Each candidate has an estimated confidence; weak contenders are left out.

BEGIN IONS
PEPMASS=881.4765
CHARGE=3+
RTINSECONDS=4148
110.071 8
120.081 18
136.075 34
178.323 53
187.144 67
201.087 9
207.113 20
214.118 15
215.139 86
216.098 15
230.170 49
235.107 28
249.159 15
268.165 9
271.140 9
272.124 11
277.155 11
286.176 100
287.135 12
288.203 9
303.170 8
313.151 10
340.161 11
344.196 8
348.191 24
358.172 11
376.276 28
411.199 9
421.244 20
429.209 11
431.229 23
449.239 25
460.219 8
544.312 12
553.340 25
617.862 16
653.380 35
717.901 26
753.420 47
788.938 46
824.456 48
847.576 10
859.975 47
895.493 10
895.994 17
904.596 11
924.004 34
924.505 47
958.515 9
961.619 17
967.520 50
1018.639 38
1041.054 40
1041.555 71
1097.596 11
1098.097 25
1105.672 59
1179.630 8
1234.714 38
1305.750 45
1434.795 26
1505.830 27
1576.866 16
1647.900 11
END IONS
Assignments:
ion	m/z
Imm-F	120.081
Imm-Y	136.075
a2	187.144
AE internal	201.087
AY-28 internal	207.113
AAA internal	214.118
b2	215.139
SGA internal	216.098
whole tag	230.170
AY internal	235.107
YL-28 internal	249.159
b3-18	268.165
GAAA internal	271.140
AAE internal	272.124
YL internal	277.155
b3	286.176
SGAA internal	287.135
LAY internal	348.191
y1	376.276
a4	421.244
b4-18	431.229
b4	449.239
b5-18	544.312
y8^2+	553.340
y9^2+	617.862
y10^2+	653.380
y11^2+	717.901
y12^2+	753.420
y13^2+	788.938
y14^2+	824.456
y4	847.576
y15^2+	859.975
y16^2+	895.493
y16^2+ 13C	895.994
y5	904.596
y17^2+	924.004
y17^2+ 13C	924.505
y18-18^2+	958.515
y6	961.619
y18^2+	967.520
y7	1018.639
y19^2+	1041.054
y19^2+ 13C	1041.555
y20^2+	1097.596
y20^2+ 13C	1098.097
y8	1105.672
y9	1234.714
y10	1305.750
y11	1434.795
y12	1505.830
y13	1576.866
y14	1647.900
Best candidate: TLAYLFSGAAAAAEAESGGGGGK[TMT6plex]K[TMT6plex]
Confidence: secure, 99%
Other candidates: -
Mods: a TMT 6/10/11-plex tag on K23 and a TMT 6/10/11-plex tag on K24
Matched intensity: 91%
Bond coverage: 20 of 23
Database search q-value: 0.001
Protein: Myosin-1 (Myh1, Q5SX40)
Organism: Mus musculus
Precursor neutral mass: 2641.408 Da
Order taken from the database: T1-L2, G21-K23

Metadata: The sample was sourced from Mus musculus. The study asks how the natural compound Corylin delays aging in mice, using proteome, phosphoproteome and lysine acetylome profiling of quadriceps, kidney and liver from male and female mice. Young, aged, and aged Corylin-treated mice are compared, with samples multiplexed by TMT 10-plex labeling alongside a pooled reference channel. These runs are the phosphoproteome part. The sample: strain: C57BL/6J; material: quadriceps muscle; extract: TiO2 phosphopeptide enrichment (acetyl-lysine flow-through); sex: female; mixed groups: young, aged, aged + Corylin, pooled reference. Cleaved with trypsin. Instrument of acquisition: Orbitrap Fusion Lumos.